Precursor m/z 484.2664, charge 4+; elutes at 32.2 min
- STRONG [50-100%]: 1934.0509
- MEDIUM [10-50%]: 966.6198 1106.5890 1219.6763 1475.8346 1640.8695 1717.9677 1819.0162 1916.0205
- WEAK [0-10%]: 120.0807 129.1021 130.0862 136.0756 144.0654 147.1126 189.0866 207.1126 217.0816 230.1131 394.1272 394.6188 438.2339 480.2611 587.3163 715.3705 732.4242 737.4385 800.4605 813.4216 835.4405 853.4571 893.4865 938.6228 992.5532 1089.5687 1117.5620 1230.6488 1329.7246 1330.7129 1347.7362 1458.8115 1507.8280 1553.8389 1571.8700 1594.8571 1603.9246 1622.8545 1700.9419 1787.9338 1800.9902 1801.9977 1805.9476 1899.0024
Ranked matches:
- DTNKKQINVARLDGSFK [0.99]
Calculated monoisotopic mass: 1933.0381 Da
Explained intensity: 75%
Source protein: Prolow-density lipoprotein receptor-related protein 1 (LRP1, Q07954)
Fragment ions: 120.08 -> F immonium | 129.10 -> y1-H2O | 130.09 -> y1-NH3 | 147.11 -> y1 | 189.09 -> a2 | 217.08 -> b2 | 230.11 -> b4^2 | 438.23 -> y4 | 587.32 -> b5 | 715.37 -> b6 | 893.49 -> y8 | 992.55 -> y9 | 1089.57 -> y10-NH3 | 1106.59 -> y10 | 1219.68 -> y11 | 1329.72 -> y12-H2O | 1330.71 -> y12-NH3 | 1347.74 -> y12 | 1458.81 -> y13-NH3 | 1475.83 -> y13 | 1553.84 -> b14 | 1603.92 -> y14 | 1622.85 -> b15-H2O | 1640.87 -> b15 | 1700.94 -> y15-NH3 | 1717.97 -> y15 | 1787.93 -> b16 | 1800.99 -> y16-H2O | 1802.00 -> y16-NH3 | 1819.02 -> y16 | 1934.05 -> precursor

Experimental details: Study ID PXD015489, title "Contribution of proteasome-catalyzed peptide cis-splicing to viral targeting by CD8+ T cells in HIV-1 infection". Sample species: Homo sapiens. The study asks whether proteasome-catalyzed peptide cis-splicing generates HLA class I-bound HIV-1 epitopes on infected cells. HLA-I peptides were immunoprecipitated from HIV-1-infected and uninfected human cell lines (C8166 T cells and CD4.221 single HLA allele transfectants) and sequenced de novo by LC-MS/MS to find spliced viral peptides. Recorded for this sample: strain: C8166; material: T cell line cells; treatment: uninfected; extract: HLA class I-bound peptides (W6/32 immunoprecipitation). No protease digestion was performed before the peptides were measured. The mass spectrometer used for acquisition was Orbitrap Fusion Lumos.